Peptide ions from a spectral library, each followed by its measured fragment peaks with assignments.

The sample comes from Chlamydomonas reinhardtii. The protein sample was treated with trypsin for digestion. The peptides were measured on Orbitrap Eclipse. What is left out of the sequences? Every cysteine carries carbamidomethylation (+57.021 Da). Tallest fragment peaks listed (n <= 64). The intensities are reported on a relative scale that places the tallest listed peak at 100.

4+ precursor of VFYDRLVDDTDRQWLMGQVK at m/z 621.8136
1991.088 1
1895.916 1
1477.482 2
1366.489 1
1245.711 1
1120.532 3
1070.999 5
1070.495 3
1049.603 2
1047.503 2
1032.500 2
1024.474 1
1015.472 1
1006.970 4
1006.473 2
997.465 8
996.963 5
983.469 2
932.931 3
915.433 2
912.439 2
909.445 2
904.926 2
877.405 4
855.898 2
838.904 3
812.390 2 = b(13)(2+)
808.398 1
796.881 7
795.726 34 = y(19)(3+)
794.420 3 = b(6)
790.051 2
782.864 2
762.374 3
747.038 100 = y(18)(3+) iso1
746.743 2
746.703 65 = y(18)(3+)
741.030 3
738.866 6 = y(12)(2+)
735.349 1
709.775 1
692.349 6 = y(17)(3+)
691.241 1
689.325 2
681.353 6 = y(11)(2+)
675.386 2 = y(6)
654.007 4 = y(16)(3+)
647.348 2
631.332 2
597.298 2
582.267 1 = internal FYDR
573.316 2 = y(9)(2+)
562.302 4 = y(5)
536.744 1
505.260 1
470.281 1
431.262 3 = y(4)
428.284 1
383.716 2
247.144 12 = b(2)
246.181 5 = y(2)
219.149 34 = a(2)
181.518 11
159.092 1 = imm(W)
P(correct): 0.99

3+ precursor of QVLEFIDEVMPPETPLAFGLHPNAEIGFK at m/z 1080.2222
1994.222 2
1939.009 3
1712.925 3
1611.870 7 = y(15) iso1
1610.867 6 = y(15)
1450.219 3
1401.739 2
1385.700 3
1330.694 4 = y(12) iso1
1329.694 4 = y(12)
1312.169 5
1303.664 2
1255.121 4 = y(23)(2+)
1204.593 6 = b(10)
1197.614 3 = y(22)(2+)
1186.581 2 = b(10)-18
1160.611 6
1133.091 3 = y(21)(2+)
1083.555 18 = y(20)(2+)
1073.551 12 = b(9)
1055.537 4 = b(9)-18
1019.101 2
1018.537 100 = y(19)(2+) iso1
1018.035 67 = y(19)(2+)
1012.523 3 = y(9)
1010.031 6
974.482 4 = b(8)
969.507 4 = y(18)(2+)
960.469 2
875.461 15 = y(8)
868.220 2
857.457 2 = y(8)-18
846.428 2
806.439 4
735.115 2
730.413 4 = b(6)
715.329 3
679.697 2
664.367 3 = y(6)
617.329 7 = b(5)
602.963 2
600.304 5 = b(5)-17
589.333 2 = a(5)
579.314 2
470.260 5 = b(4)
453.234 7 = b(4)-17
452.249 3 = b(4)-18
425.203 8 = internal PPET
407.194 2
390.202 3 = internal LEF
351.202 3 = y(3)
344.145 7 = internal DEV
341.218 5 = b(3)
324.191 6 = b(3)-17
324.155 4 = internal PPE
323.208 2 = b(3)-18
245.077 3 = internal DE
243.134 7 = internal LE
228.134 6 = b(2)
213.159 2 = internal VL
210.123 2 = b(2)-18
200.139 10 = a(2)
183.113 4
181.515 23
P(correct): 0.99